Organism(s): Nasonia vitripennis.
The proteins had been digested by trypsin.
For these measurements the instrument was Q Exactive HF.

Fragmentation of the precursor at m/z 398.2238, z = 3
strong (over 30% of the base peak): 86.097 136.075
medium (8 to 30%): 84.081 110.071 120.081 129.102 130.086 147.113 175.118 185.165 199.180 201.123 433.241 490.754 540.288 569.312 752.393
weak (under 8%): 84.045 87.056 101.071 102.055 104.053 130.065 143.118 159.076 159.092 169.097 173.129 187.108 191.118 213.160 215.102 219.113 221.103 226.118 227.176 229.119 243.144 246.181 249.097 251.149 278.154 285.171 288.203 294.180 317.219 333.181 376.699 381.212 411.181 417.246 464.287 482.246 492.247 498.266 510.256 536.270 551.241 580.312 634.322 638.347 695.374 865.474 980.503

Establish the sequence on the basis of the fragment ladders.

The precursor, m/z 398.2238 with charge state 3+, has neutral mass 1191.650 Da.

y series, read from the C-terminus, starting from water plus a proton (19.018):
y1 147.113: +128.095 = K
y2 294.180: +147.067 = F
y3 381.212: +87.032 = S
y4 510.256: +129.044 = E
y5 638.347: +128.091 = K
y6 752.393: +114.046 = N
y7 865.474: +113.081 = L/I
y8 980.503: +115.029 = D
From the final y ion to the whole peptide (MH+): 212.15 = a mass that would fit L/I + V

Result: <212.15>DLNKESFK, incomplete where a mass is shown. I and L are not distinguished.

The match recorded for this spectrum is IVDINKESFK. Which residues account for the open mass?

212.15: IV, 212.152 by calculation
The whole peptide comes to 1191.650 Da, against 1191.650 measured.

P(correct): 99%
Ions assigned: 84.05 immonium E-H2O; 84.08 immonium K-NH3; 86.10 immonium L/I; 87.06 immonium N; 102.06 immonium E; 120.08 immonium F; 129.10 y(1)-H2O; 130.09 y(1)-NH3; 147.11 y(1); 185.17 a(2); 187.11 internal VD-CO; 201.12 internal DI-CO; 213.16 b(2); 215.10 internal VD; 229.12 internal DI; 243.14 internal NK; 294.18 y(2); 376.70 y(6)(2+); 381.21 y(3); 433.24 y(7)(2+); 482.25 y(8)-NH3(2+); 490.75 y(8)(2+); 492.25 y(4)-H2O; 510.26 y(4); 540.29 y(9)(2+); 638.35 y(5); 752.39 y(6); 865.47 y(7); 980.50 y(8)